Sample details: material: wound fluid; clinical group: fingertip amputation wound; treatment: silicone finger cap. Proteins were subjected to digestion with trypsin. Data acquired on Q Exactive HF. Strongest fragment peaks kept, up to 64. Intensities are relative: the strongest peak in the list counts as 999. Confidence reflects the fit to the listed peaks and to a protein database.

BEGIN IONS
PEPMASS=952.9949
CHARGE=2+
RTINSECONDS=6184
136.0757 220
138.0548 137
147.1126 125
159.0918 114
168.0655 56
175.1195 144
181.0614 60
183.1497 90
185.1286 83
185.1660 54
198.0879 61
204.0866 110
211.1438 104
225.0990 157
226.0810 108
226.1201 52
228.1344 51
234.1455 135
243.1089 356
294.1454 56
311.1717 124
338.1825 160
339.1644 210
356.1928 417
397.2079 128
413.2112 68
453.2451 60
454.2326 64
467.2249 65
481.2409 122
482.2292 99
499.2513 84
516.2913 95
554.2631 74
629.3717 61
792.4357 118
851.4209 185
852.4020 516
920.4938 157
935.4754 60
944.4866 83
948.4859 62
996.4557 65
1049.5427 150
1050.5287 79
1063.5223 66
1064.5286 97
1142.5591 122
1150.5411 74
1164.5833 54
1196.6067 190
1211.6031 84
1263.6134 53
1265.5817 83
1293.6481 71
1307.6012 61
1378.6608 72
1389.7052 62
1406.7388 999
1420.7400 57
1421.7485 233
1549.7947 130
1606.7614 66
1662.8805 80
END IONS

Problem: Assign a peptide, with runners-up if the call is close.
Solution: {"QNLE(+14.02)PLFEQYINNLR": "probable"}

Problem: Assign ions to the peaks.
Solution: 136.08: Imm-Y | 175.12: y1 | 183.15: int. PL-CO | 211.14: int. PL | 225.10: b2-H2O | 226.08: b2-NH3 | 228.13: int. NL | 243.11: b2 | 338.18: b3-H2O | 339.16: b3-NH3 | 356.19: b3 | 481.24: b4-H2O | 482.23: b4-NH3 | 499.25: b4 | 516.29: y4 | 629.37: y5 | 792.44: y6 | 920.49: y7 | 944.49: precursor-NH3++ | 1049.54: y8 | 1196.61: y9 | 1389.71: b11 | 1406.74: y11 | 1549.79: y12 | 1662.88: y13

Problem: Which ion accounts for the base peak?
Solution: m/z 1406.7388, ion y11, the last 11 residues (PLFEQYINNLR), charge 1+.

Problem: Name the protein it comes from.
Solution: Keratin, type II cytoskeletal 5 (KRT5, P13647), residues 213 to 227 (other genes whose proteins hold it: 3).